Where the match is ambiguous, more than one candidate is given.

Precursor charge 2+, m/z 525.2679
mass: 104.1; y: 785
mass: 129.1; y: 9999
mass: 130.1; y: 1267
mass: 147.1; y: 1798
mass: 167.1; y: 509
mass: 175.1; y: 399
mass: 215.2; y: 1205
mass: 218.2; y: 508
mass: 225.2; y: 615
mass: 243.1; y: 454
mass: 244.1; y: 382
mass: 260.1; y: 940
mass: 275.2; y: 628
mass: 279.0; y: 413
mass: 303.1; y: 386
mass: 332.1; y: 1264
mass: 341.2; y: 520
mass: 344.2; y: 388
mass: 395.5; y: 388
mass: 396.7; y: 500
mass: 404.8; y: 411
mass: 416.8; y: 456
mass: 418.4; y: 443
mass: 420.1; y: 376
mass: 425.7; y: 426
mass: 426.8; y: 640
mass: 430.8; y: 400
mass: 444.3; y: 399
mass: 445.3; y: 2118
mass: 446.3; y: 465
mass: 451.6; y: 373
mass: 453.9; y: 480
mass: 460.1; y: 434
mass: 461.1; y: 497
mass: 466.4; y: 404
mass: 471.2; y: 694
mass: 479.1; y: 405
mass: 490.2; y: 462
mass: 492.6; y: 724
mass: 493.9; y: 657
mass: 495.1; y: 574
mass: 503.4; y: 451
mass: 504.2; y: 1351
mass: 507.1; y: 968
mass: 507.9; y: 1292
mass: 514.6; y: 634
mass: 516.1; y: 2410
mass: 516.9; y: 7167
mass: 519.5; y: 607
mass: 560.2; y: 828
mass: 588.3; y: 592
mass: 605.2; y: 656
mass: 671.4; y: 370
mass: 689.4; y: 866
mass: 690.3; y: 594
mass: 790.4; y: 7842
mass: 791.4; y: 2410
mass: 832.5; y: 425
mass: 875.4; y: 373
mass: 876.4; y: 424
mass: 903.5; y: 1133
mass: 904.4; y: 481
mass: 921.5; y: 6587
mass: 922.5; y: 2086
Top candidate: KMTEDLGGAK (high)
Modifications: none
Formula: C43H76N12O16S
Precursor error: -1.0 ppm
Bond coverage: 9 of 9
Protein: Tryptophan synthase beta chain (trpB, B8I0V2)
Taxon: Ruminiclostridium cellulolyticum
Observed mass: 1048.521 Da
Residues whose order the peaks leave open: none
Annotated peaks:
147.1 y1
218.2 y2
275.2 y3
332.1 y4
445.3 y5
560.2 y6
689.4 y7
790.4 y8
921.5 y9
260.1 b2
490.2 b4
605.2 b5
832.5 b8
903.5 b9
129.1 y1-H2O
671.4 y7-H2O
243.1 b2-NH3
344.2 b3-NH3
588.3 b5-NH3
875.4 a9
516.1 precursor-H2O(2+)
104.1 imm. M
446.3 y5+i
791.4 y8+i
922.5 y9+i

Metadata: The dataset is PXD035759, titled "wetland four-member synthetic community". Experimental condition: organism: Ruminiclostridium cellulolyticum + Desulfovibrio vulgaris + Methanospirillum hungatei + Methanosaeta concilii; strain: H10 + Hildenborough + JF-1 + GP6; material: cells (quad-culture cell pellet); medium: modified VM medium with 10 g/L cellulose. The proteins were cleaved with trypsin. MS/MS on LTQ Orbitrap Elite, fragmentation by HCD. Low-resolution MS/MS; allow 0.5 m/z on fragment masses.